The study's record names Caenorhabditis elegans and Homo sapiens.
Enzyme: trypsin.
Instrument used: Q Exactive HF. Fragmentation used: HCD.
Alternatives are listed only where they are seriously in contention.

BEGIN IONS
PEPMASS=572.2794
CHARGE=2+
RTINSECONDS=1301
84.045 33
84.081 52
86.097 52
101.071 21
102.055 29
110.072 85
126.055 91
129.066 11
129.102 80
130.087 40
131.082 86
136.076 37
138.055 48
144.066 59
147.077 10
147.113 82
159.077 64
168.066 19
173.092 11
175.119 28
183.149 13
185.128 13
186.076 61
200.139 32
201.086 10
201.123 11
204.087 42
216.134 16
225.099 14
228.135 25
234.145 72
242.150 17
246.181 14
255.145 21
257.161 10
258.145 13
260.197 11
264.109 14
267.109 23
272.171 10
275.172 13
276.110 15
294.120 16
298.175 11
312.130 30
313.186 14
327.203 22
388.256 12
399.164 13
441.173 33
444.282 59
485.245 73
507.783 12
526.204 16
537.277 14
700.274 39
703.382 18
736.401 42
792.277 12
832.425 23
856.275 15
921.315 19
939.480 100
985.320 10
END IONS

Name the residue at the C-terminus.
Lysine, K.

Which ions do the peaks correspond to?
84.045 = immonium E-H2O; 84.081 = immonium K-NH3; 86.097 = immonium L/I; 101.071 = immonium Q; 102.055 = immonium E; 110.072 = immonium H; 129.102 = y1-H2O+; 130.087 = y1-NH3+; 147.077 = a2+; 147.113 = y1+; 216.134 = y2-H2O+; 234.145 = y2+; 294.120 = b3-H2O+; 298.175 = internal PLS; 312.130 = b3+; 399.164 = b7++; 441.173 = b4+; 444.282 = y4+; 485.245 = y8++; 700.274 = b6+; 703.382 = y6+; 832.425 = y7+

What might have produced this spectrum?
SSHEMQPLSK
Chance of being right: 0.99
Next best: none found

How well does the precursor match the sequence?
Since the calculated m/z is 572.2768, the error works out to +4.6 ppm.

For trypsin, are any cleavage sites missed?
None present.